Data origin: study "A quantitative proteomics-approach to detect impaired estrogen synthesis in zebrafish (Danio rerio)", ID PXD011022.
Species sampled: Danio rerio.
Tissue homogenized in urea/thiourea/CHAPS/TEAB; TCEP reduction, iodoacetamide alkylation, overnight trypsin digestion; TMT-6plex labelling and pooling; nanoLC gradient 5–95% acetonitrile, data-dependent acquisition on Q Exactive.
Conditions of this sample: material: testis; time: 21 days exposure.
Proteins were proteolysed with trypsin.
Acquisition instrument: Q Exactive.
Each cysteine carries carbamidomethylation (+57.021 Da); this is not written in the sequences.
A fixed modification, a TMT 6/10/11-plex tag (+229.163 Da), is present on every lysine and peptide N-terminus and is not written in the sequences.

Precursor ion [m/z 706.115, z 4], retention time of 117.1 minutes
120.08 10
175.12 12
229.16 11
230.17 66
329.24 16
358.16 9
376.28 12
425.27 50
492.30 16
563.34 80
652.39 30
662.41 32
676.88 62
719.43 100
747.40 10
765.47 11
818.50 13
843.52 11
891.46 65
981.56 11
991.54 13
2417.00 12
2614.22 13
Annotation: 175.12 (y(1) +R); 747.40 (y(7)); 891.46 (y(9) +GS); 329.24 (b(1) +V); 492.30 (b(2) +Y); 563.34 (b(3) +A); 662.41 (b(4) +V); 719.43 (b(5) +G); 818.50 (b(6) +V); 358.16 (DIE internal); 230.17 (cleaved tag)
Match: VYAVGVGDIEDELNNLGSEATTVAR (0.90)
Intensity explained: 63% | Bonds covered: 9 of 24 | Taxon: Danio rerio